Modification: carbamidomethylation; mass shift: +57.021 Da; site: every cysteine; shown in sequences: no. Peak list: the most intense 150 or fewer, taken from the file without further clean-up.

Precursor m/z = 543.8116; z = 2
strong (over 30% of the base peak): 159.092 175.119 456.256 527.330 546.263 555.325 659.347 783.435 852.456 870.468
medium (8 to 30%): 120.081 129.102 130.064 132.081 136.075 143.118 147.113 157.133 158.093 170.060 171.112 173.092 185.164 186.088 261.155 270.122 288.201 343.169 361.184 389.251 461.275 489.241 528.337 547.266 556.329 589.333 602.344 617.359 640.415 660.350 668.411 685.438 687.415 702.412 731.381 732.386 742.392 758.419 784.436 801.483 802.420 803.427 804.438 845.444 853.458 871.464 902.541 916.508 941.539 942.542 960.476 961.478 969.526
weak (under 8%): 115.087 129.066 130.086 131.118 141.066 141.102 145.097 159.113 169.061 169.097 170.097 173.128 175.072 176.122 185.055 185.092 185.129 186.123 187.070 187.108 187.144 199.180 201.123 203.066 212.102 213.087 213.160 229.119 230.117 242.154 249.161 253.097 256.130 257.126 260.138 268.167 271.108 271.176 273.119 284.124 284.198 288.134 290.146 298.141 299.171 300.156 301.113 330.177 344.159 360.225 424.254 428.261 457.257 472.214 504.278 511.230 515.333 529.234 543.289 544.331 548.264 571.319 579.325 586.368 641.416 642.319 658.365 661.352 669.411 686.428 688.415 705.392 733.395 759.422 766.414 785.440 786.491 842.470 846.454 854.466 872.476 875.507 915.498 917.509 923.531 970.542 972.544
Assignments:
- 143.118: a2
- 158.093: y1-NH3
- 171.112: b2
- 175.119: y1
- 176.122: y1 iso1
- 271.176: y2-NH3
- 284.198: b3
- 288.201: y2
- 389.251: y3
- 504.278: y4
- 617.359: y5
- 732.386: y6
- 733.395: y6 iso1
- 803.427: y7
- 916.508: y8
- 917.509: y8 iso1
Suggested sequence: AVIADIDTLR
Confidence in the match: very strong
Formula: C47H83N13O16
Precursor error: +0.5 ppm
Share of listed intensity explained: 14%
Backbone bonds with an ion: 8 of 9
Peptide ends: one end was not made by the enzyme
Residues the ladder does not order: A1-V2

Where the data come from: Origin (species): Cupriavidus metallidurans CH34. The sample: medium: Tris-buffered mineral salt medium with sodium gluconate. Proteolysis: trypsin. MS instrument: Orbitrap Exploris 480 | fragmentation: HCD.